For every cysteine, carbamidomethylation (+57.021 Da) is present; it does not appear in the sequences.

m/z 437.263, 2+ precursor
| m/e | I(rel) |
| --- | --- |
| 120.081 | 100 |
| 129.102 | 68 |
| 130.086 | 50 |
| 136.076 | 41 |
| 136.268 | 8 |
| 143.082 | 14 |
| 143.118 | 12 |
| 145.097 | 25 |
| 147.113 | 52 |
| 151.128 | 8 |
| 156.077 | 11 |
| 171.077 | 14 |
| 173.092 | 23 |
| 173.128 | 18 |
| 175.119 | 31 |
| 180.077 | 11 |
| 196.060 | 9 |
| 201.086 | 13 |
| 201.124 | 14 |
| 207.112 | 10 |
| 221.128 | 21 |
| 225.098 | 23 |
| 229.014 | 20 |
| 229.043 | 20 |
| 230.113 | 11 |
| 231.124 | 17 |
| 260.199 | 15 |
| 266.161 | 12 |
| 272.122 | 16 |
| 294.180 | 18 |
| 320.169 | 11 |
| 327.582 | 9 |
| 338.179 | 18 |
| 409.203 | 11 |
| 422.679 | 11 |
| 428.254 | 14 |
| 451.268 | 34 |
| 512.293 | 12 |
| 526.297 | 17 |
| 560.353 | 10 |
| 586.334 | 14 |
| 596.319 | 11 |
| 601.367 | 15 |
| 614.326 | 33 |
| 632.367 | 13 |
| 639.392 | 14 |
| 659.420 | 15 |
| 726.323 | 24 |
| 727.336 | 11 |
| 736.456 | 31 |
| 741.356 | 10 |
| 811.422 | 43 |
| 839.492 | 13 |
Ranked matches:
- HSLLYLK	almost certain, 99%
Mods: none | Chemical formula: C42H68N10O10 | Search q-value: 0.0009 | Protein: Serine/threonine-protein kinase LMTK1 (AATK, Q6ZMQ8) | Taxon: Homo sapiens | Observed mass: 872.511 Da
Annotation: 129.102 [y1-H2O]; 147.113 [y1]; 130.086 [y1-NH3]; 136.076 [imm(Y)]; 451.268 [b4]; 614.326 [b5]; 736.456 [y6]; 225.098 [b2]; 338.179 [b3]; 260.199 [y2]; 428.254 [p-H2O^2+]; 586.334 [a5]; 596.319 [b5-H2O]; 320.169 [b3-H2O]

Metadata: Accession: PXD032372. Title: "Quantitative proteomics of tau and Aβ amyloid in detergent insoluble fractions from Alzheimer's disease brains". Species of origin: Homo sapiens. Cleavage enzyme: trypsin. The peptide ions were fragmented by HCD; the mass spectrometer was Orbitrap Eclipse.